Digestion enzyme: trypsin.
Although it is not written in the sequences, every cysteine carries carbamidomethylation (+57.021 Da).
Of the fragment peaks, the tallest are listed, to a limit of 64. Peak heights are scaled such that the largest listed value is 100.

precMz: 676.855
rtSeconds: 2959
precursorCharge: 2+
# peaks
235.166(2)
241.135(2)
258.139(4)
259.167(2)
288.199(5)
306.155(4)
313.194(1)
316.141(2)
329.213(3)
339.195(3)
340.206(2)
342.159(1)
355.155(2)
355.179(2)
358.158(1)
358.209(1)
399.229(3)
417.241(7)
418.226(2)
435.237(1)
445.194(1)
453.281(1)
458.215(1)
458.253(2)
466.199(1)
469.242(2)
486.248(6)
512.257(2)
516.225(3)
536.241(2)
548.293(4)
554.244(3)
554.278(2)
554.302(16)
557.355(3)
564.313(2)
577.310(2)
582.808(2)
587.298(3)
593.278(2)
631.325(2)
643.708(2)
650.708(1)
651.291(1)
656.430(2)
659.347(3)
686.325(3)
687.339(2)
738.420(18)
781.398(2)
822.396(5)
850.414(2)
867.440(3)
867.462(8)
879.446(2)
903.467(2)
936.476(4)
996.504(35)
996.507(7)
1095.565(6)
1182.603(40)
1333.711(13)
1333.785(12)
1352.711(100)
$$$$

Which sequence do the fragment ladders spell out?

Precursor at m/z 676.855 and 2+, hence neutral mass 1351.695 Da.

y series read C-terminus first; origin at water plus a proton (19.018):
y2 288.199: +269.181 = a gap consistent with L/I + R
y3 417.241: +129.042 = E
y4 554.302: +137.061 = H
y6 738.420: +184.118 = a gap consistent with A + L/I
y7 867.462: +129.042 = E
y8 996.507: +129.045 = E
y9 1095.565: +99.058 = V
y10 1182.603: +87.038 = S
Beyond the last y ion, up to the whole peptide (MH+): 170.10 = a gap consistent with A + V, or G + L/I

The b series is read from the N-terminus and starts from a proton (1.007):
b? 258.139: +257.132 = a gap consistent with A + W, or E + K, or R + T
b? 486.248: +228.109 = a gap consistent with D + L/I, or E + V, or M + P
b? 686.325: +200.077 = a gap consistent with A + E
b? 936.476: +250.151 = a gap consistent with H + L/I
What remains between the final b ion and the whole peptide (MH+, less water)? 398.22 = a gap of unknown composition

The complement of y 738.420 lies 71.03 from b 686.325: A
The complement of y 554.302 lies 113.08 from b 686.325: L/I

The steps fix [gap 170.10]SVEEALHE[gap 269.181], where a mass stands for residues that they leave open. L stands for leucine or isoleucine, which have the same mass.

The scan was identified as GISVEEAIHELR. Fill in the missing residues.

The gap of 170.10 is GI, calculated 170.106.
The gap of 269.181 is LR, calculated 269.185.
The peptide's calculated mass is 1351.710 Da.

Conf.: 0.99
Assigned peaks: 258.139 is b3 | 288.199 is y2 | 339.195 is b4-18 | 358.158 is int VEE | 399.229 is y3-18 | 417.241 is y3 | 486.248 is b5 | 548.293 is y9^2 | 554.302 is y4 | 582.808 is y10-18^2 | 686.325 is b7 | 738.420 is y6 | 781.398 is b8-18 | 867.462 is y7 | 936.476 is b9 | 996.507 is y8 | 1095.565 is y9 | 1182.603 is y10 | 1352.711 is precursor